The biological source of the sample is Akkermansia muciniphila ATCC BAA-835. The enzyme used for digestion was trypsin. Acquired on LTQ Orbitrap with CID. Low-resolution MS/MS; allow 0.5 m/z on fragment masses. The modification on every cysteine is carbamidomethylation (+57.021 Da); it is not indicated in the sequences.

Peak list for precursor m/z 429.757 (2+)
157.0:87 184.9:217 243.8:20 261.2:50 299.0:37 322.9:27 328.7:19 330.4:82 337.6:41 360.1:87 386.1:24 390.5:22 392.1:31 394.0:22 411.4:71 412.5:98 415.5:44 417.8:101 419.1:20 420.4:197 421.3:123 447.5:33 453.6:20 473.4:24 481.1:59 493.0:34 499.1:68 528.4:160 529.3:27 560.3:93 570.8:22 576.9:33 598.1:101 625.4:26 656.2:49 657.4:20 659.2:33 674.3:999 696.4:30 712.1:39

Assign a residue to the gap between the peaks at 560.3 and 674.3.
Between the peaks lies a gap of 114.0, matching asparagine (N), for which the residue mass is 114.0.

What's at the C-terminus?
K = lysine.

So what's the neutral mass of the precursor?
The m/z less the proton mass (1.00728), all multiplied by 2, is 857.499 Da.

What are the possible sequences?
AINSLVNK
Match confidence: near certain, 99%
Other possibilities: none

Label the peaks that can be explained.
| m/z | ion |
|---|---|
| 157.0 | a2 |
| 184.9 | b2 |
| 299.0 | b3 |
| 337.6 | y6 2+ |
| 360.1 | y3 |
| 386.1 | b4 |
| 420.4 | p-H2O 2+ |
| 481.1 | b5-H2O |
| 499.1 | b5 |
| 560.3 | y5 |
| 598.1 | b6 |
| 656.2 | y6-H2O |
| 657.4 | y6-H2O M+1 |
| 674.3 | y6 |